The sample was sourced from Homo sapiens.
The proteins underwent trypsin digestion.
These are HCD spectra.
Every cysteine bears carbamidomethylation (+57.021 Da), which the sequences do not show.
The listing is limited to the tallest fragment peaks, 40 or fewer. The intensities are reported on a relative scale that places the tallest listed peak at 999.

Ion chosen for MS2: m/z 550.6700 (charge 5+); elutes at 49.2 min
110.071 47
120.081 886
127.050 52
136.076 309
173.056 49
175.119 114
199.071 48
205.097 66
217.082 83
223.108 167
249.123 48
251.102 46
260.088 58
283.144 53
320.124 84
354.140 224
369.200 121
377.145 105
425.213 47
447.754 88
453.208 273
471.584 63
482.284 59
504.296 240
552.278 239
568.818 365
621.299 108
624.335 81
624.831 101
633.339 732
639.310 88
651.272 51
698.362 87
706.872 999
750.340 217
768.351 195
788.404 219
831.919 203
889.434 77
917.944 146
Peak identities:
- y1 +R, 175.119
- y3 +GH, 369.200
- y4 +L, 482.284
- y7^2 +RQQ, 447.754
- y8^2 +L, 504.296
- y9^2 +E, 568.818
- y10^2 +E, 633.339
- y11^2 +F, 706.872
- y11^3, 471.584
- y12^2 +Y, 788.404
- y13^2 +S, 831.919
- y14^2 +D, 889.434
- y15^2 +G, 917.944
- b2 +SE, 217.082
- b3 +H, 354.140
- b4 +V, 453.208
- b5 +V, 552.278
- b6 +S, 639.310
- b7 +E, 768.351
- y10-18^2, 624.335
- y10-17^2, 624.831
- y11-17^2, 698.362
- b2-18, 199.071
- b6-18, 621.299
- b7-18, 750.340
- a4, 425.213
- int(GD), 173.056
- int(FG), 205.097
- int(SY-28), 223.108
- int(SY), 251.102
- int(GDS), 260.088
- int(FGD), 320.124
- imm. H, 110.071
- imm. F, 120.081
- imm. Y, 136.076
Candidates, best first:
#1 SEHVVSEFGDSYFEELRQQLGHR [90%]
Monoisotopic mass: 2748.2892 Da
Error: +8.9 ppm
Intensity explained: 96%
Protein: Rho guanine nucleotide exchange factor 25 (ARHGEF25, Q86VW2)
Position in protein: 259-281
Neutral mass: 2748.314 Da